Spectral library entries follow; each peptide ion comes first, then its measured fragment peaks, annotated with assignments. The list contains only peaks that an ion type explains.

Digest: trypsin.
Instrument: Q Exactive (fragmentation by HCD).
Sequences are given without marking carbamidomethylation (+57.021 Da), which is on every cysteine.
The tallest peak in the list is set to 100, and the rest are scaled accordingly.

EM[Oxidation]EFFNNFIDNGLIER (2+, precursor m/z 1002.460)
158.092=4.5 [y_1-NH3]  175.119=45.3 [y_1]  213.087=20.5 [b_2-CH4SO]  215.138=5.4 [IE-CO internal]  229.118=5.1 [ID internal]
243.133=5.4 [IE internal]  249.123=9.7 [EF-CO internal]  259.074=100.0 [b_2-H2O]  261.158=6.3 [FI internal]  262.117=7.3 [FN internal]
277.085=44.2 [b_2]  277.117=13.2 [EF internal]  285.155=5.6 [NGL internal]  304.161=33.5 [y_2]  342.128=9.6 [b_3-CH4SO]
376.162=9.3 [FNN internal]  388.117=99.2 [b_3-H2O]  406.126=22.9 [b_3]  417.245=28.7 [y_3]  424.153=10.0 [M[Oxidation]EF internal]
523.229=5.2 [FFNN internal]  525.203=4.8 [a_4]  530.330=8.5 [y_4]  535.185=28.2 [b_4-H2O]  553.195=8.5 [b_4]
587.351=21.9 [y_5]  684.364=4.7 [y_6-NH3]  701.392=74.9 [y_6]  799.396=5.9 [y_7-NH3]  816.419=62.9 [y_7]
911.324=5.5 [b_7-NH3]  929.503=51.6 [y_8]  1057.405=6.2 [b_8-H2O]  1076.572=38.3 [y_9]  1173.591=7.2 [y_10-NH3]
1190.616=32.8 [y_10]  1287.631=13.0 [y_11-NH3]  1304.659=53.1 [y_11]  1434.696=11.5 [y_12-NH3]  1435.703=12.2 [y_12-NH3 13C]
1451.727=42.7 [y_12]  1452.728=53.3 [y_12 13C]  1598.792=17.6 [y_13]  1599.799=23.9 [y_13 13C]  1727.840=11.9 [y_14]
1728.838=15.7 [y_14 13C]
Probability correct: 0.99

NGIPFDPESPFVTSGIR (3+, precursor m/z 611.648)
143.118=3.4 [GI-CO internal]  144.077=22.4 [a_2]  155.045=4.2 [b_2-NH3]  157.097=5.0 [SP-CO internal]  158.092=5.0 [y_1-NH3]
171.113=5.5 [GI internal]  172.072=97.9 [b_2]  173.129=4.0 [VT-CO internal]  175.119=21.4 [y_1]  183.113=3.4 [VT-H2O internal]
185.092=7.1 [SP internal]  199.108=12.4 [PE-CO internal]  201.123=8.6 [VT internal]  213.087=7.9 [DP internal]  217.133=69.8 [PF-CO internal]
227.103=23.4 [PE internal]  240.134=7.0 [SGI-H2O internal]  245.128=35.9 [PF internal]  257.161=13.1 [a_3]  258.144=4.6 [SGI internal]
267.145=10.4 [b_3-H2O]  268.129=24.3 [b_3-NH3]  285.156=100.0 [b_3]  296.124=7.6 [PES-H2O internal]  314.134=21.6 [PES internal]
332.160=5.0 [SPF internal]  342.129=6.4 [DPE internal]  344.196=4.9 [PFV internal]  345.224=10.9 [y_3]  360.155=87.3 [PFD internal]
429.161=6.6 [DPES internal]  432.256=20.9 [y_4]  438.751=20.0 [y_8++]  473.263=3.8 [y_9-H2O++]  533.304=63.4 [y_5]
558.257=5.7 [PESPF internal]  586.251=11.4 [PFDPE internal]  595.314=8.2 [y_11++]  632.373=46.5 [y_6]  657.326=3.5 [PESPFV internal]
673.282=11.3 [PFDPES internal]  774.888=3.5 [y_14++]  779.441=32.9 [y_7]  859.471=3.5 [y_8-NH3]  876.493=67.4 [y_8]
963.527=30.8 [y_9]  1092.571=9.1 [y_10]  1171.610=5.4 [y_11-H2O]  1189.622=64.9 [y_11]  1304.646=16.7 [y_12]
1451.718=4.8 [y_13]
Probability correct: 0.99

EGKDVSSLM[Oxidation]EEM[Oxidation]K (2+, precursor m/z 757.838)
129.102=100.0 [y_1-H2O]  130.086=5.5 [y_1-NH3]  147.113=10.4 [y_1]  169.061=2.3 [b_2-H2O]  230.150=8.1 [y_2-CH4SO]
276.138=3.1 [y_2-H2O]  294.148=18.7 [y_2]  297.156=10.2 [b_3-H2O]  301.150=2.8 [GKD internal]  315.166=3.9 [b_3]
343.198=2.7 [KDV internal]  359.192=1.8 [y_3-CH4SO]  400.220=1.5 [GKDV internal]  405.180=4.5 [y_3-H2O]  406.128=2.2 [M[Oxidation]EE internal]
412.182=35.0 [b_4-H2O]  423.191=4.7 [y_3]  430.193=16.9 [b_4]  488.235=2.2 [y_4-CH4SO]  501.267=5.4 [a_5]
511.251=15.3 [b_5-H2O]  529.262=13.2 [b_5]  534.222=1.9 [y_4-H2O]  552.234=5.9 [y_4]  598.283=3.5 [b_6-H2O]
616.293=3.2 [b_6]  632.808=4.3 [y_11-CH4SO++]  635.269=6.8 [y_5-CH4SO]  661.315=2.0 [y_12-CH4SO++]  661.818=2.6 [y_12-CH4SO++ 13C]
664.806=3.4 [y_11++]  693.317=2.7 [y_12++]  699.268=6.7 [y_5]  725.839=17.8 [p-CH4SO++]  748.355=5.4 [y_6-CH4SO]
748.831=16.0 [p-H2O++]  798.397=2.3 [b_8-H2O]  812.353=3.5 [y_6]  835.385=9.7 [y_7-CH4SO]  899.382=8.5 [y_7]
922.418=30.3 [y_8-CH4SO]  968.405=1.5 [y_8-H2O]  986.416=22.4 [y_8]  1021.487=10.4 [y_9-CH4SO]  1085.485=7.9 [y_9]
1136.514=15.2 [y_10-CH4SO]  1200.511=8.9 [y_10]  1221.532=1.7 [b_11]
Probability correct: 0.99

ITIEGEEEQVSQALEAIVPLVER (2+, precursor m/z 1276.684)
175.119=11.4 [y_1]  187.071=6.8 [EG internal]  187.144=4.5 [a_2]  197.129=5.7 [b_2-H2O]  211.144=4.5 [PL internal]
215.139=12.5 [b_2]  228.134=2.1 [QV internal]  241.082=7.5 [EE-H2O internal]  243.134=5.4 [IE internal]  258.109=2.5 [EQ internal]
259.092=6.4 [EE internal]  298.103=6.8 [EGE-H2O internal]  300.155=2.1 [IEG internal]  304.162=7.7 [y_2]  310.212=7.9 [b_3-H2O]
316.114=12.5 [EGE internal]  357.177=5.6 [EQV internal]  387.151=1.8 [EEQ internal]  403.230=7.1 [y_3]  429.199=2.2 [IEGE internal]
445.158=6.2 [EGEE internal]  457.266=3.9 [b_4]  596.342=6.9 [y_5-NH3]  613.367=100.0 [y_5]  712.435=49.8 [y_6]
825.519=12.2 [y_7]  896.556=23.2 [y_8]  901.415=6.0 [b_8]  1011.470=2.0 [b_9-H2O]  1025.600=12.5 [y_9]
1029.474=4.4 [b_9]  1110.529=2.2 [b_10-H2O]  1128.541=6.0 [b_10]  1138.682=16.3 [y_10]  1209.726=15.8 [y_11]
1337.776=9.5 [y_12]  1414.666=2.2 [b_13]  1424.812=46.1 [y_13]  1523.878=15.6 [y_14]  1634.925=2.0 [y_15-NH3]
1651.945=9.5 [y_15]  1763.950=1.9 [y_16-NH3]  1780.978=8.8 [y_16]  1910.018=6.3 [y_17]  1911.027=9.2 [y_17 13C]
2096.092=4.1 [y_19]  2097.078=6.0 [y_19 13C]
Probability correct: 0.99